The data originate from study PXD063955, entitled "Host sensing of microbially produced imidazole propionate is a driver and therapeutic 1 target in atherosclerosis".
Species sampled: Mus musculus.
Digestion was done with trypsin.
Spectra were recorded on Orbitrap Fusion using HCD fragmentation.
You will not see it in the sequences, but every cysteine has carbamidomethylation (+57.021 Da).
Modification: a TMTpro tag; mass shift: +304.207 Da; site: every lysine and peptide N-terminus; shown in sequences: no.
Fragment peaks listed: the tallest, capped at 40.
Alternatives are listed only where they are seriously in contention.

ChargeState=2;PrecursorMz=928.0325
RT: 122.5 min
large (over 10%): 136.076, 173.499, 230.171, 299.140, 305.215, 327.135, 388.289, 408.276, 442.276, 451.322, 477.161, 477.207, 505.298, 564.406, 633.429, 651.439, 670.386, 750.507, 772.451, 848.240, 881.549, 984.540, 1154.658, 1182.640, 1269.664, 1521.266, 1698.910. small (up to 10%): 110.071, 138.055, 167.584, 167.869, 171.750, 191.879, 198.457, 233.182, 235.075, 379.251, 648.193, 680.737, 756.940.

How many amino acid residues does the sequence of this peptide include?
11 residues long.

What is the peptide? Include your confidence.
HLDLSNVASYK (near certain, 99%)

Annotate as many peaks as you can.
Imm-H (110.071); Imm-Y (136.076); whole tag (305.215); b1 (442.276); y1 (451.322); b3 (670.386); y4 (772.451); b6 (984.540); b8 (1154.658)

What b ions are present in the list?
b1, b3, b6 and b8.

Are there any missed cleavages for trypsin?
No missed sites.

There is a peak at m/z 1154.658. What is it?
Peak m/z 1154.658 -> b8: the first 8 residues (HLDLSNVA), charge 1+.